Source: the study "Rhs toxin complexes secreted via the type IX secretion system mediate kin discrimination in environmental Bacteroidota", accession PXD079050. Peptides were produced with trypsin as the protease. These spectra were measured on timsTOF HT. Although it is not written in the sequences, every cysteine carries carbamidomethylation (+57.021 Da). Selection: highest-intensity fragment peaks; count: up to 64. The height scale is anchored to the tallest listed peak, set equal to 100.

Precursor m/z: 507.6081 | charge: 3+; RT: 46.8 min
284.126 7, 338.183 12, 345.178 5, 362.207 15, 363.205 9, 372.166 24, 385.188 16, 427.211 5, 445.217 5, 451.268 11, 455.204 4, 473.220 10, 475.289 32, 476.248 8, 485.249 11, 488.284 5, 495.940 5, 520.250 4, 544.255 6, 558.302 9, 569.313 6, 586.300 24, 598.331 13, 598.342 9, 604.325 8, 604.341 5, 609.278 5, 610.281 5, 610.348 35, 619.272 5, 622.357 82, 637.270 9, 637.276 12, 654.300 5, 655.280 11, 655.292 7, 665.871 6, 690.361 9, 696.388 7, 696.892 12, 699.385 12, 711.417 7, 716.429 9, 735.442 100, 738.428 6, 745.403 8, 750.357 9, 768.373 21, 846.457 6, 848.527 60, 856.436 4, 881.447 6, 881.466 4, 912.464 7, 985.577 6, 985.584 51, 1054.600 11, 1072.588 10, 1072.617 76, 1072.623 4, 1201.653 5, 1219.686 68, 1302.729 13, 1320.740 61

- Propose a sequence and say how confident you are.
  #1 EATFSHILFLNTK, probability 99%

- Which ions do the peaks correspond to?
    284.13 b3-H2O+
  338.18 internal SHI
  345.18 y3-NH3+
  362.21 y3+
  372.17 internal FSH
  451.27 internal SHIL
  475.29 y4+
  476.25 internal FLNT
  485.25 internal FSHI
  488.28 internal LFLN
  604.34 y5-H2O+
  610.35 y10++
  622.36 y5+
  655.28 b6-H2O+
  696.39 y12++
  735.44 y6+
  768.37 b7-H2O+
  848.53 y7+
  881.45 b8-H2O+
  985.58 y8+
  1054.60 y9-H2O+
  1072.62 y9+
  1219.69 y10+
  1302.73 y11-H2O+
  1320.74 y11+

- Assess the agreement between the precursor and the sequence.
  -0.7 ppm, based on a calculated m/z of 507.6084.

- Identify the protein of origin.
  Uncharacterized protein (D1631_01060, A0A3M7TD97), residues 103 to 115; number of other genes with the same peptide: 2.

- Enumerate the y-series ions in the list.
  y3, y4, y5, y6, y7, y8, y9, y10, y11 and y12.

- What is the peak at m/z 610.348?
  m/z 610.348 corresponds to y10++, i.e. the last 10 residues (FSHILFLNTK), charge 2+.